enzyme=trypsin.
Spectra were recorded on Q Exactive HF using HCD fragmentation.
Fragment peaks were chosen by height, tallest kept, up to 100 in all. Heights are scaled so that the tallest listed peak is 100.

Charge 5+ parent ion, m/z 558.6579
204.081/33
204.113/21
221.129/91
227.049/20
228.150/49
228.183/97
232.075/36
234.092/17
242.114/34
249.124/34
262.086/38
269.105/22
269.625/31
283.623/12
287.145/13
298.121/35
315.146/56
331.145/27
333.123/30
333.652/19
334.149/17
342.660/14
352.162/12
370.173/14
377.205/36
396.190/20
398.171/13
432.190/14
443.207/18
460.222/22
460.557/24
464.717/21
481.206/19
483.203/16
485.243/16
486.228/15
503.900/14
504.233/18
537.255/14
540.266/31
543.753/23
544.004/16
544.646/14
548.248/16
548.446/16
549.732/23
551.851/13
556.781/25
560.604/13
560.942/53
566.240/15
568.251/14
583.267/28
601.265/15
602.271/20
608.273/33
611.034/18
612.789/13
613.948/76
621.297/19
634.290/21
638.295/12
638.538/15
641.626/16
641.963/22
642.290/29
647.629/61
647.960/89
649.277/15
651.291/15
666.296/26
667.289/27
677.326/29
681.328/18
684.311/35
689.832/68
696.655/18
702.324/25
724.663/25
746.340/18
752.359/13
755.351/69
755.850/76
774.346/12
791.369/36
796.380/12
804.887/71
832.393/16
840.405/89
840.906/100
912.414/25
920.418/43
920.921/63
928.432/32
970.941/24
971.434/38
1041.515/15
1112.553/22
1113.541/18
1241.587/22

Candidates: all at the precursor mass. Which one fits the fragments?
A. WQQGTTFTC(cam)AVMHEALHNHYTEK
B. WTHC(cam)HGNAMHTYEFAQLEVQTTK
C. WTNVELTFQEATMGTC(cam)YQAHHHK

Candidate A: WQQGTTFTC(cam)AVMHEALHNHYTEK. Number of matched b and y ions: 28 for A, 0 for B and 1 for C.

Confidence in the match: 99%
Marked peaks:
int C(cam)A-CO	204.081
int TF-CO	221.129
int C(cam)A	232.075
int TC(cam)-CO	234.092
int TF	249.124
int TC(cam)	262.086
int MH	269.105
b2-NH3	298.121
b2	315.146
int C(cam)AV	331.145
int TC(cam)A	333.123
y3	377.205
y6 2+	396.190
int TC(cam)AV	432.190
b3	443.207
y11 3+	460.222
y11 3+ isotope	460.557
y7 2+	464.717
b4-NH3	483.203
y12 3+	503.900
y12 3+ isotope	504.233
y4	540.266
y9 2+	556.781
y14 3+	560.604
b5-H2O	583.267
b5	601.265
y10-NH3 2+	612.789
y15 3+	613.948
y10 2+	621.297
y16 3+	647.629
y16 3+ isotope	647.960
y5	677.326
b6-H2O	684.311
y11 2+	689.832
y17 3+	696.655
b6	702.324
y12-H2O 2+	746.340
y12 2+	755.351
y12 2+ isotope	755.850
y6-NH3	774.346
y6	791.369
y13-NH3 2+	796.380
y13 2+	804.887
y14 2+	840.405
y14 2+ isotope	840.906
y15 2+	920.418
y15 2+ isotope	920.921
y7	928.432
y16 2+	970.941
y16 2+ isotope	971.434
y8	1041.515
y9	1112.553
y10	1241.587